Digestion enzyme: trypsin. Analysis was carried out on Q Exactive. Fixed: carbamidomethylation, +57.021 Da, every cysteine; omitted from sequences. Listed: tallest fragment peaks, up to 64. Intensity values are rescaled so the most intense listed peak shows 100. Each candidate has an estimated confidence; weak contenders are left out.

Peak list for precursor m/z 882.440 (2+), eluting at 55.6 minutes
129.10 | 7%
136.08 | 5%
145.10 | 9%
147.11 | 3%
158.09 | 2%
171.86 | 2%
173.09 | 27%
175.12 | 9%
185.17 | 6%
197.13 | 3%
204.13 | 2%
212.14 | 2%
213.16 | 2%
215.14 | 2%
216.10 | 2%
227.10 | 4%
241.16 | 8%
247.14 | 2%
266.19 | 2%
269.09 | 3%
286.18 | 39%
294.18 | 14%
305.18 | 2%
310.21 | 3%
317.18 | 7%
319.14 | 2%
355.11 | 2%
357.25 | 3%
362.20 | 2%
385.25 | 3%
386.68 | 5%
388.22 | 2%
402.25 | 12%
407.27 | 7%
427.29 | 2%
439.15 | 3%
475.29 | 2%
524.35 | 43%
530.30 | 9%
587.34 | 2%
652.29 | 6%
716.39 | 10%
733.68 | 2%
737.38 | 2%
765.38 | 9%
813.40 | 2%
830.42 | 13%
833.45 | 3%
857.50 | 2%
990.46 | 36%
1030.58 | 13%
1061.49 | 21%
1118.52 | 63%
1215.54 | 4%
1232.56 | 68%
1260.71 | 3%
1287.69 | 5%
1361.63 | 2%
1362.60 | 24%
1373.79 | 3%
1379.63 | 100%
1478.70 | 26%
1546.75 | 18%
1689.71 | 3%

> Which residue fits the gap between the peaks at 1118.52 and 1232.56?
It works out to 114.04, which fits asparagine (N) (residue mass 114.04).

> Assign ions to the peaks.
- 175.12: y1 +R
- 402.25: y4 +GAV
- 530.30: y5 +Q
- 716.39: y6 +W
- 830.42: y7 +N
- 990.46: y8 +C
- 1061.49: y9 +A
- 1118.52: y10 +G
- 1232.56: y11 +N
- 1379.63: y12 +F
- 1478.70: y13 +V
- 173.09: b2 +TA
- 286.18: b3 +L
- 385.25: b4 +V
- 158.09: y1-NH3
- 813.40: y7-NH3
- 1215.54: y11-NH3
- 145.10: a2
- 357.25: a4
- 185.17: int. LV-CO
- 213.16: int. LV
- 247.14: int. VF
- 319.14: int. FNG

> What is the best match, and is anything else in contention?
TALVFNGACNWQGAVR
Certainty: firm
Other candidates: n/a
Further peaks fit a co-eluting peptide: RVTIAYEPVWAIGTGK, 2+, precursor 880.99. Ions: y1 147.11, y2 204.13, y3 305.18, y4 362.20, y5 475.29, b7 833.45